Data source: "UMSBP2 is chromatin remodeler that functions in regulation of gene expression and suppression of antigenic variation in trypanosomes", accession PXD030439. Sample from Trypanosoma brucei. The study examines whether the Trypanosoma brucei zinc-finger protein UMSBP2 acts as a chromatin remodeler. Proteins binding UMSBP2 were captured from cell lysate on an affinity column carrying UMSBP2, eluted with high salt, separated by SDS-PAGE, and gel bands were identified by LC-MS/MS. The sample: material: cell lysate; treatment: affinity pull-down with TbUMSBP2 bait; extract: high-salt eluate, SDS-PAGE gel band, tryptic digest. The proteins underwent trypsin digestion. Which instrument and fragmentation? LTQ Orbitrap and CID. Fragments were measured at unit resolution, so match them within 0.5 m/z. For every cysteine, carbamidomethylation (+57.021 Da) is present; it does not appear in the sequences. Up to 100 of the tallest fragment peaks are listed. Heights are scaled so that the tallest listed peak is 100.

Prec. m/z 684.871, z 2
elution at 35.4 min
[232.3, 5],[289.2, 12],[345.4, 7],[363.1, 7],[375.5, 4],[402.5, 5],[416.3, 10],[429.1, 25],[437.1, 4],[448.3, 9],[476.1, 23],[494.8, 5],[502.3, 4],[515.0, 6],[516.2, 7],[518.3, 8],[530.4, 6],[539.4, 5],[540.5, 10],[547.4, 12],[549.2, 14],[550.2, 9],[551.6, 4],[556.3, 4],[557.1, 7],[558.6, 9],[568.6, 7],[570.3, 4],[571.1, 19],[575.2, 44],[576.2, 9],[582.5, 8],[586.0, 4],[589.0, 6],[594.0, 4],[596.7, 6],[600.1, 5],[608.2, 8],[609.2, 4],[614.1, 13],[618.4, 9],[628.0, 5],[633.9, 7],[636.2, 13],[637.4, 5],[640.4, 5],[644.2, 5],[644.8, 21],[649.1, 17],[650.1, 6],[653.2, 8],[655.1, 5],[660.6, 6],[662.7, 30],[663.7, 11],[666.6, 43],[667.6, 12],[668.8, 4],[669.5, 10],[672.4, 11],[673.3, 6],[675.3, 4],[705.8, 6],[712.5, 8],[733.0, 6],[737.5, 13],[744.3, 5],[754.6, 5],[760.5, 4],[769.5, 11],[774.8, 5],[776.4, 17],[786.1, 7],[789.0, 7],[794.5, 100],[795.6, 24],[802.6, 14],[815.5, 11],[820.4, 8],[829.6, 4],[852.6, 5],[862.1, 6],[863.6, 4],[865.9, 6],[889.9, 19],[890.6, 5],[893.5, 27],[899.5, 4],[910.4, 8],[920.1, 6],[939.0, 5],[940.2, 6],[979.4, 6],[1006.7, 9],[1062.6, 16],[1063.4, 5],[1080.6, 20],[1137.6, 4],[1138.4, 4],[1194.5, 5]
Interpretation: FSQLVGTSFLGGR, 99%
Modifications: none | Molecular formula: C62H97N17O18 | Calculated monoisotopic mass: 1367.7197 Da | Share of listed intensity explained: 39% | Precursor neutral mass: 1367.727 Da | Order not shown by the fragments: F1-Q3, F9-L10
Annotated peaks: 232.3 is y2, 289.2 is y3, 549.2 is y5, 636.2 is y6, 737.5 is y7, 794.5 is y8, 893.5 is y9, 1006.7 is y10, 363.1 is b3, 476.1 is b4, 575.2 is b5, 820.4 is b8, 1080.6 is b10, 1137.6 is b11, 1194.5 is b12, 618.4 is y6-H2O, 776.4 is y8-H2O, 1062.6 is b10-H2O, 448.3 is a4, 547.4 is a5, 576.2 is b5 isotope, 637.4 is y6 isotope, 795.6 is y8 isotope